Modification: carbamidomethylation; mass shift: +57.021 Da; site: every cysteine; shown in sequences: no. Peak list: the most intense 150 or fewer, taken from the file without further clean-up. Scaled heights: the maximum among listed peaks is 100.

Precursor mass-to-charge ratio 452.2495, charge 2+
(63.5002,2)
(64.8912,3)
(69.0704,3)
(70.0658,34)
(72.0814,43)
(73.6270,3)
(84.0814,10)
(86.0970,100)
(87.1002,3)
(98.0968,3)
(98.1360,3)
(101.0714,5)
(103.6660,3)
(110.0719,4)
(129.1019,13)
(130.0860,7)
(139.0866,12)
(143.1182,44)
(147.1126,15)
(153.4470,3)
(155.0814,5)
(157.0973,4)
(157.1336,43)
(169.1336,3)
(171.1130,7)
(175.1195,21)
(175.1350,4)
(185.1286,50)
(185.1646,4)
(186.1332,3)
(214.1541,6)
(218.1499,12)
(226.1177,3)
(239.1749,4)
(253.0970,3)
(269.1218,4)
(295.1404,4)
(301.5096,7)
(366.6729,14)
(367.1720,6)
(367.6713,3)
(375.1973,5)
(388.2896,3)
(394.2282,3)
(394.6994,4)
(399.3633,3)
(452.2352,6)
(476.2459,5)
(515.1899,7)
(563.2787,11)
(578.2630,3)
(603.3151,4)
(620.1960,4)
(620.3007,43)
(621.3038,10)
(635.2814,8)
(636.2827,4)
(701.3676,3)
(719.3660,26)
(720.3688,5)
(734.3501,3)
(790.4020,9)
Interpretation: IAVGSTAER, 99%
Modified residues: none
Explained intensity: 65%
Bonds covered: 7 of 8
Taxon: Streptomyces peucetius
Order taken from the database: A7-E8
Annotated peaks:
Imm-V 72.0814
Imm-L/I 86.0970
Imm-L/I isotope 87.1002
VG-CO internal 129.1019
AV-CO internal 143.1182
VG internal 157.0973
a2 157.1336
AV internal 171.1130
y1 175.1195
b2 185.1286
b2 isotope 186.1332
y3 375.1973
y4 476.2459
y5 563.2787
y6 620.3007
y6 isotope 621.3038
y7-H2O 701.3676
y7 719.3660
y7 isotope 720.3688
y8 790.4020

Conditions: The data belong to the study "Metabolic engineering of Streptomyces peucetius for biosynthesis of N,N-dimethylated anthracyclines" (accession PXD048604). Species: Streptomyces peucetius subsp. caesius. The digestion used trypsin. Instrument: Q Exactive HF; fragmentation: HCD.